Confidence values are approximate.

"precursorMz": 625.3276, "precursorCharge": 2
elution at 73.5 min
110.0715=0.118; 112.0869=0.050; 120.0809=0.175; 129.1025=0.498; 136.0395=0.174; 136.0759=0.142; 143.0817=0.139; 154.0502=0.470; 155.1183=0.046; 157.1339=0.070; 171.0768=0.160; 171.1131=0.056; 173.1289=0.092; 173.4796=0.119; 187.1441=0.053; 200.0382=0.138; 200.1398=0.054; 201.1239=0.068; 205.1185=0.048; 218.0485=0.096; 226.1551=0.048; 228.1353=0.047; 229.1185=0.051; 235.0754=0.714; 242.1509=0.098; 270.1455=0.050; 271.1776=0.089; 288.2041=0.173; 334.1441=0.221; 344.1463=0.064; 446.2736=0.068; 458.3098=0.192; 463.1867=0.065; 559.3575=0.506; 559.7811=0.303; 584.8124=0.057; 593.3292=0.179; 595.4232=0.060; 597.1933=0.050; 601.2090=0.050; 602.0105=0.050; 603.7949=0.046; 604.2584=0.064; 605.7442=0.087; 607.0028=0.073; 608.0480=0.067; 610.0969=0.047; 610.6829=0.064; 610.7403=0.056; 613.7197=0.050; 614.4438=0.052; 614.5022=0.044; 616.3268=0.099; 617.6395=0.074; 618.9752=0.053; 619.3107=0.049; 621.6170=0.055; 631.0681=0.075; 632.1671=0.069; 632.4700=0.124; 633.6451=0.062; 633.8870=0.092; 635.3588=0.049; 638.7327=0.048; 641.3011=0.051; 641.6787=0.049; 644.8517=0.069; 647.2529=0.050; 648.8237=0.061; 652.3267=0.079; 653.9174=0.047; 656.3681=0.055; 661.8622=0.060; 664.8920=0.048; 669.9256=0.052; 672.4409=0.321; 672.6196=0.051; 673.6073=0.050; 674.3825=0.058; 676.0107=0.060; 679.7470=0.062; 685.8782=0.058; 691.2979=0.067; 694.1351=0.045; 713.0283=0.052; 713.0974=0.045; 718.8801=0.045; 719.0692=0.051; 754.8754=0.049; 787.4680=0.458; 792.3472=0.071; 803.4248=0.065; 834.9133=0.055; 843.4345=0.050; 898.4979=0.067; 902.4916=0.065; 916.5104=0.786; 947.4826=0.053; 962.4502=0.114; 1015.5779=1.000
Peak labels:
y2+ +RL 288.2041
y4+ +GL 458.3098
y5+ +T 559.3575
y6+ +I 672.4409
y7+ +D 787.4680
y8+ +E 916.5104
y9+ +V 1015.5779
b2+ +SM(ox) 235.0754
b3+ +V 334.1441
b4+ +E 463.1867
b6+ +DI 691.2979
b7+ +T 792.3472
b9+ +GL 962.4502
b10++ +R 559.7811
y2-NH3+ 271.1776
y8-H2O+ 898.4979
b2-CH4SO+ 171.0768
b3-CH4SO+ 270.1455
parent-CH4SO++ 593.3292
parent-H2O++ 616.3268
int GL 171.1131
int VE-CO 201.1239
int VE 229.1185
int VED 344.1463
imm(R-NH3) 112.0869
Plausible peptides: {"SM(ox)VEDITGLRL": "99%"}
Molecular formula: C52H92N14O19S
Calculated mass: 1248.6384 Da
Bond coverage: 8 of 10
Protein match: Desmoplakin (DSP, P15924)
Location: 2792-2802
Organism: Homo sapiens
Residues whose order the peaks leave open: S1-M2, G8-L9

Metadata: Sample origin: Homo sapiens. Sample conditions: run type: fraction series; strain: SK-N-MC expressing HLA-A*02:01; material: cells; health: Ewing sarcoma; treatment: interferon gamma; dose: 100 IU/mL; time: 24 h; extract: HLA class I peptides (bb7.2 immunoprecipitation); fraction: 3. No protease was added before measurement. For these measurements the instrument was Orbitrap Fusion and fragmentation was done by HCD.